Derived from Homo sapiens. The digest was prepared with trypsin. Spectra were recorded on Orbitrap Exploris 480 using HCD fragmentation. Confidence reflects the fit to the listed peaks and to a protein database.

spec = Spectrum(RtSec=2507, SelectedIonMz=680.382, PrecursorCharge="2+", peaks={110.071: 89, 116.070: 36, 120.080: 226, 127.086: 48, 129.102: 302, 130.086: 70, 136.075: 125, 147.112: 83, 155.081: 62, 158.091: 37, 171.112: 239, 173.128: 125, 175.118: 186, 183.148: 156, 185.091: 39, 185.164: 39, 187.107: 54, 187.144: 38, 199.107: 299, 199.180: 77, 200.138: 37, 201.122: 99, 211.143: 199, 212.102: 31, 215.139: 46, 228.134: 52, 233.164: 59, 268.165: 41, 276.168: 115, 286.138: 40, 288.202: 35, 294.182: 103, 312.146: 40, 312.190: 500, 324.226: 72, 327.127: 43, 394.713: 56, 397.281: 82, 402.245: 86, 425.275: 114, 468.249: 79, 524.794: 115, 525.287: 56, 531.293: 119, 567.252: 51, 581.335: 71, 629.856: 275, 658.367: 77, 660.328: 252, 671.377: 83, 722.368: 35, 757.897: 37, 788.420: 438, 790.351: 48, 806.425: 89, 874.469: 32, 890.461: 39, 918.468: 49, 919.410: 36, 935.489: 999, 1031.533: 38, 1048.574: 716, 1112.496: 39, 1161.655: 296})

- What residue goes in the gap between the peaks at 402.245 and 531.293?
  Spacing 129.048 -> glutamate (E), residue mass 129.043.

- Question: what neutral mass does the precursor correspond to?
  M = (m/z − 1.00728) × 2 = 1358.749 Da.

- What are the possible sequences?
    TPIIFKEENLR, probability 99%

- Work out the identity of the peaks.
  {"935.489": "y7", "1048.574": "y8", "312.190": "b3", "788.420": "y6", "199.107": "b2", "1161.655": "y9", "629.856": "y10^2+", "660.328": "y5", "171.112": "a2", "120.080": "imm. F", "211.143": "internal PI", "175.118": "y1", "183.148": "internal PI-CO", "531.293": "y4", "524.794": "y8^2+", "276.168": "internal FK", "425.275": "b4", "294.182": "b3-H2O", "402.245": "y3", "671.377": "parent-H2O^2+", "397.281": "a4", "468.249": "y7^2+", "324.226": "internal PII", "581.335": "y9^2+", "394.713": "y6^2+", "228.134": "internal NL", "918.468": "y7-NH3", "200.138": "internal NL-CO", "158.091": "y1-NH3", "288.202": "y2"}

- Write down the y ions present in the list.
  y1, y2, y3, y4, y5, y6, y7, y8, y9 and y10.

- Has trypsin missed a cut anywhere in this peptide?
  missed=1; after K6.